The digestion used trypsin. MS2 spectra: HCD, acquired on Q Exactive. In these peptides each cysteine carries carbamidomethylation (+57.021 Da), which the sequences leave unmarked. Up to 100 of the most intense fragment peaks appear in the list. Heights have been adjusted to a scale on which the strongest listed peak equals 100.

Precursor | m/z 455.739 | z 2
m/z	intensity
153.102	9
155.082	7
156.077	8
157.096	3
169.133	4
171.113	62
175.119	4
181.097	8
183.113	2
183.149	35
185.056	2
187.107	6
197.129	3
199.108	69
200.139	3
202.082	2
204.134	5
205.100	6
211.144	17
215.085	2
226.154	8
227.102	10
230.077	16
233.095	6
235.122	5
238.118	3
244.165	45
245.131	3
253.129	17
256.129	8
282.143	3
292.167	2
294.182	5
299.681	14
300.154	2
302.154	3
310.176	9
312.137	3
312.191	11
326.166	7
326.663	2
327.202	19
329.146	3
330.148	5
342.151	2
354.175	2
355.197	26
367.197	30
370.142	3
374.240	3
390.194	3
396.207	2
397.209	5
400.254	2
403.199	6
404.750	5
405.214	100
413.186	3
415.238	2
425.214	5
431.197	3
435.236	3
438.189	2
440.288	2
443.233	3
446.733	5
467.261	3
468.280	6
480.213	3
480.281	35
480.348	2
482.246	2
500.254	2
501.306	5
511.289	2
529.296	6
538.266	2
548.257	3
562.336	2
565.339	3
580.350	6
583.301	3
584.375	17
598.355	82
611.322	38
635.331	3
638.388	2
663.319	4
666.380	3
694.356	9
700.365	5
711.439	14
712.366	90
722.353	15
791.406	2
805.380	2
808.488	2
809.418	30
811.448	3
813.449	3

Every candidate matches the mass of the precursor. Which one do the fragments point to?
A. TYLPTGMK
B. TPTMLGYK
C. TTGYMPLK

B
b and y ions matched in the spectrum: 2 for A, 10 for B and 2 for C.

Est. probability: 99%
Annotation:
a2	171.113
b2-H2O	181.097
b2	199.108
internal-TM-CO	205.100
internal-TM-H2O	215.085
internal-TM	233.095
internal-ML	245.131
b3-H2O	282.143
y2-H2O	292.167
b3	300.154
internal-MLG	302.154
y2	310.176
internal-PTM-H2O	312.137
internal-PTM	330.148
y3	367.197
y7-H2O++	396.207
a4	403.199
y7++	405.214
b4-H2O	413.186
b4	431.197
internal-PTML	443.233
prec-H2O++	446.733
y4	480.281
internal-PTMLG	500.254
y5	611.322
internal-PTMLGY	663.319
y6-H2O	694.356
y6	712.366
y7-H2O	791.406
y7	809.418